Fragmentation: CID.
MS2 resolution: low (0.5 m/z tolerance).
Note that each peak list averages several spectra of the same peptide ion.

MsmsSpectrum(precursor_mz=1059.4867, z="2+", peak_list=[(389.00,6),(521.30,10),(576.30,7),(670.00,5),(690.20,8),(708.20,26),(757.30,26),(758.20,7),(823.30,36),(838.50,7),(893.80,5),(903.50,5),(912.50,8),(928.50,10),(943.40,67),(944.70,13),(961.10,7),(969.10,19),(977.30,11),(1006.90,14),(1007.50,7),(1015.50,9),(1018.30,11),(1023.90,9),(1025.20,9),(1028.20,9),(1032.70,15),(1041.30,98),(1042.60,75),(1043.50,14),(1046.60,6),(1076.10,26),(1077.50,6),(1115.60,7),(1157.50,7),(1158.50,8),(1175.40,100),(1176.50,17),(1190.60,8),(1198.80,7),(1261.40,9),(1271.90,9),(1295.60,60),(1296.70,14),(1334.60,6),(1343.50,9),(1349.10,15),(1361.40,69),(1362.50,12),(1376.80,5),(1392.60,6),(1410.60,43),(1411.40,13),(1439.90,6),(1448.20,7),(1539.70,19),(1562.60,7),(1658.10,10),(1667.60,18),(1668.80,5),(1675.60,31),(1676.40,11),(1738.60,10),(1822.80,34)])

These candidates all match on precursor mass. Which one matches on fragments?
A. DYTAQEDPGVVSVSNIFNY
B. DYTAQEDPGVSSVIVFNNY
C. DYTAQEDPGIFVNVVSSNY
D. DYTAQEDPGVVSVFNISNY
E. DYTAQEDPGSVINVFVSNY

DYTAQEDPGVVSVSNIFNY, listed as A. For the b and y ions, the match counts are 20 for A, 13 for B, 11 for C, 16 for D and 10 for E.

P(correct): 99%
Peak identities: 690.20 b6-H2O; 708.20 b6; 757.30 y6; 758.20 y6 iso1; 823.30 b7; 943.40 y8; 977.30 b9; 1042.60 y9; 1043.50 y9 iso1; 1157.50 b11-H2O; 1158.50 b11-NH3; 1175.40 b11; 1176.50 b11 iso1; 1295.60 y12; 1296.70 y12 iso1; 1343.50 b13-H2O; 1361.40 b13; 1362.50 b13 iso1; 1392.60 y13-H2O; 1410.60 y13; 1411.40 y13 iso1; 1539.70 y14; 1562.60 b15; 1667.60 y15; 1675.60 b16; 1676.40 b16 iso1; 1822.80 b17